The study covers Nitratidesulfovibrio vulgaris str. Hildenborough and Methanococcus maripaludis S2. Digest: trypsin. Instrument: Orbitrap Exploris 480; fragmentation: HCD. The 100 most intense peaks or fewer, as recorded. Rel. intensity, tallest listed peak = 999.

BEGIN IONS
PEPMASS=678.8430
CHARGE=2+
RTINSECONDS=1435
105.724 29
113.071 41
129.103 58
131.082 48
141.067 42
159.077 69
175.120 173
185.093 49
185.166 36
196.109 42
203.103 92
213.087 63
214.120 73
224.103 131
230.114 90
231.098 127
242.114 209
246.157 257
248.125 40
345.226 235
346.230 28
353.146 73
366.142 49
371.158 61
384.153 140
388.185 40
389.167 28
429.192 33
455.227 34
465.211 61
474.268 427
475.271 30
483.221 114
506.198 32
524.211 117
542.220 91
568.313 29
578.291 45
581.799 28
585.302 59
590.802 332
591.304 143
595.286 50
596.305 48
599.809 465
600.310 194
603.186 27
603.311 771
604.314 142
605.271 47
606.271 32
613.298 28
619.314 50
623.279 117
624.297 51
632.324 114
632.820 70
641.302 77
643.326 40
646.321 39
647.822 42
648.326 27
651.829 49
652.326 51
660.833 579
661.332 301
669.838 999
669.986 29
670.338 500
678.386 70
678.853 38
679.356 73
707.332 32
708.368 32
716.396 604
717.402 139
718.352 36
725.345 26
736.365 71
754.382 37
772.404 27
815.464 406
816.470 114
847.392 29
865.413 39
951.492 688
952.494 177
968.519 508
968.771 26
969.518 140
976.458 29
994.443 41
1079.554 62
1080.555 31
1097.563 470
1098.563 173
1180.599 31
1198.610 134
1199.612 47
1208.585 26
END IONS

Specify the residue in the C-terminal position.
R (arginine).

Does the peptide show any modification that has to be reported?
Yes. Modification(s): oxidation on H5.

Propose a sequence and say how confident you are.
GTTEH(ox)VIEEVAR [probable]

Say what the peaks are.
669.838 [p-H2O++], 603.311 [y5], 951.492 [y8-NH3], 716.396 [y6], 968.519 [y8], 670.338 [p-H2O++ isotope], 1097.563 [y9], 599.809 [y10++], 474.268 [y4], 815.464 [y7], 590.802 [y10-H2O++], 246.157 [y2], 345.226 [y3], 242.114 [b3-H2O], 600.310 [y10++ isotope], 952.494 [y8-NH3 isotope], 175.120 [y1], 1098.563 [y9 isotope], 591.304 [y10-H2O++ isotope], 604.314 [y5 isotope], 384.153 [int(TEH(ox))], 969.518 [y8 isotope], 717.402 [y6 isotope], 1198.610 [y10], 231.098 [int(TE)], 623.279 [b6-H2O], 524.211 [b5-H2O], 816.470 [y7 isotope], 483.221 [int(TEH(ox)V)], 203.103 [int(TT)], 542.220 [b5], 736.365 [b7-H2O], 159.077 [b2], 213.087 [int(TE-H2O)], 1079.554 [y9-H2O], 371.158 [b4-H2O], 585.302 [y5-H2O], 185.093 [int(TT-H2O)], 366.142 [int(TEH(ox)-H2O)], 131.082 [a2], 1199.612 [y10 isotope], 141.067 [b2-H2O], 994.443 [b9-H2O], 865.413 [b8-H2O], 754.382 [b7], 1080.555 [y9-H2O isotope], 1180.599 [y10-H2O], 475.271 [y4 isotope], 389.167 [b4], 346.230 [y3 isotope]

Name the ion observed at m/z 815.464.
The ion y7 accounts for m/z 815.464: the last 7 residues (VIEEVAR), charge 1+.

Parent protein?
Thermosome subunit (H0S71_04300, A0A7J9S155, Methanococcus maripaludis), residues 371 to 382; it is shared, with other genes numbering 3.

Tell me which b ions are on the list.
b2, b4, b5 and b7.